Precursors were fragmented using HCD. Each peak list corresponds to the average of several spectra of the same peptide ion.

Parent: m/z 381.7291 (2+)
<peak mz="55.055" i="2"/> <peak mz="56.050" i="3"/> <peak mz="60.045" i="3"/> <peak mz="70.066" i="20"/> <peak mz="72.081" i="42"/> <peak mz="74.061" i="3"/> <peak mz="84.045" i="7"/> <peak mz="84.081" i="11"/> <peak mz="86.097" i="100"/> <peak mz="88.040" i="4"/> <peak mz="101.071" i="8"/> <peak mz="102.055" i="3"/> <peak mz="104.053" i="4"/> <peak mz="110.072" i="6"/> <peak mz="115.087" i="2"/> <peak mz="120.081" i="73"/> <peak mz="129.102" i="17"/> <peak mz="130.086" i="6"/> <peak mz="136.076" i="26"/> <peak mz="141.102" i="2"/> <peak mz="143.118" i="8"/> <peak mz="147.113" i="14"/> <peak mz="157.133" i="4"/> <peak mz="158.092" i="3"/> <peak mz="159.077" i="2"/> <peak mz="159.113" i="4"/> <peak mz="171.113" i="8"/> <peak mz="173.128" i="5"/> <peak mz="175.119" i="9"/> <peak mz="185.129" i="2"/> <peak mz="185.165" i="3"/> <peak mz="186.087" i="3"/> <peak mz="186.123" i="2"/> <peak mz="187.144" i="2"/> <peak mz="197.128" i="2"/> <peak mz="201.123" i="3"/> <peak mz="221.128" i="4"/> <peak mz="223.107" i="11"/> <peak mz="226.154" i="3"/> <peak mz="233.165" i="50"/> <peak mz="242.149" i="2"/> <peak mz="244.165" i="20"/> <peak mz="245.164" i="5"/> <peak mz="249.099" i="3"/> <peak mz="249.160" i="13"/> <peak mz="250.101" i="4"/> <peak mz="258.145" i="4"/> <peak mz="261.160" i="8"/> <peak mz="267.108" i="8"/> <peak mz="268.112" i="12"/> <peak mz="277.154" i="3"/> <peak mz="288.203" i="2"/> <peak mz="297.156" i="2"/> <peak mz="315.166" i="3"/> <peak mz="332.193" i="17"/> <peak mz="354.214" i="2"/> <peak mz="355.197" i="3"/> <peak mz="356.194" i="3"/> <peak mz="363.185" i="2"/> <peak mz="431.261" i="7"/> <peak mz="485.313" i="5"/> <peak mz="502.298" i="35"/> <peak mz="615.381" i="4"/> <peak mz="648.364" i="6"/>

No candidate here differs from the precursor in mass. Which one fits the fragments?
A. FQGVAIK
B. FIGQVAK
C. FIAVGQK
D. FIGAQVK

Best fit: C

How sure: firm, 99%
Ions assigned: 147.113 is y1, 502.298 is y5, 615.381 is y6, 261.160 is b2, 332.193 is b3, 431.261 is b4, 129.102 is y1-H2O, 130.086 is y1-NH3, 258.145 is y2-NH3, 315.166 is y3-NH3, 233.165 is a2, 143.118 is int AV-CO, 157.133 is int IA-CO, 158.092 is int GQ-CO, 171.113 is int AV, 185.129 is int IA, 186.087 is int GQ, 356.194 is int AVGQ, 72.081 is immonium V, 84.045 is immonium Q-NH3, 84.081 is immonium K-NH3, 86.097 is immonium L/I, 101.071 is immonium Q, 120.081 is immonium F